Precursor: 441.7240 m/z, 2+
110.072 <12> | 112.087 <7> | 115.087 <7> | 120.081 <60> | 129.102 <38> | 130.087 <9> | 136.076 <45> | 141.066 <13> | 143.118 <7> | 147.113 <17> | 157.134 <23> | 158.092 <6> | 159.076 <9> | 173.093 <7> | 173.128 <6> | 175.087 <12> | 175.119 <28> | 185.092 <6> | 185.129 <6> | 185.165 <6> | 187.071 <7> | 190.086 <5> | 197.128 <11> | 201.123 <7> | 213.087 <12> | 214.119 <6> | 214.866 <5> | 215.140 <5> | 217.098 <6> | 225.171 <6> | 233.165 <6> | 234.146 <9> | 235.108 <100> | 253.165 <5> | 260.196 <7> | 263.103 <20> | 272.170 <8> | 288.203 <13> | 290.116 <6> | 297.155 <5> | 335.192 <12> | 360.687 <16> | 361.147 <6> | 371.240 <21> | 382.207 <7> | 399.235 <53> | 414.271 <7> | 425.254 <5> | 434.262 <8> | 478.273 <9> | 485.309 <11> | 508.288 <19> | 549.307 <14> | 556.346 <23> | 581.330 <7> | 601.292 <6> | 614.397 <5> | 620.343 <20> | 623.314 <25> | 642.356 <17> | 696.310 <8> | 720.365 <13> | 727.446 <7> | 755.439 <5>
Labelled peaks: 147.113 -> y1+ +K, 260.196 -> y2+ +I, 478.273 -> y4+ +AM(+15.99), 549.307 -> y5+ +A, 620.343 -> y6+ +A, 263.103 -> b2+ +DF, 129.102 -> y1-H2O+, 130.087 -> y1-NH3+, 414.271 -> y4-CH4SO+, 485.309 -> y5-CH4SO+, 556.346 -> y6-CH4SO+, 235.108 -> a2+, 214.119 -> internal AAA, 290.116 -> internal AAM(+15.99), 120.081 -> immonium F
Hits:
  DFAAAM(+15.99)IK, probability 99%
Chemical formula: C39H63N9O12S
Theoretical neutral mass: 881.4317 Da
Error: +2.0 ppm
Share of listed intensity explained: 39%
Bonds covered: 5 of 7
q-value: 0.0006
Measured neutral mass: 881.433 Da
Order not shown by the fragments: D1-F2, A5-M6

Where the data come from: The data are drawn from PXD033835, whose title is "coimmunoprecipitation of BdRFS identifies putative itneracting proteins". The sample comes from Brachypodium distachyon. Sample details: material: leaf; health: healthy; extract: co-immunoprecipitation eluate, in-gel trypsin digest. The protein sample was treated with trypsin for digestion. How were the spectra acquired? On Q Exactive HF, using HCD.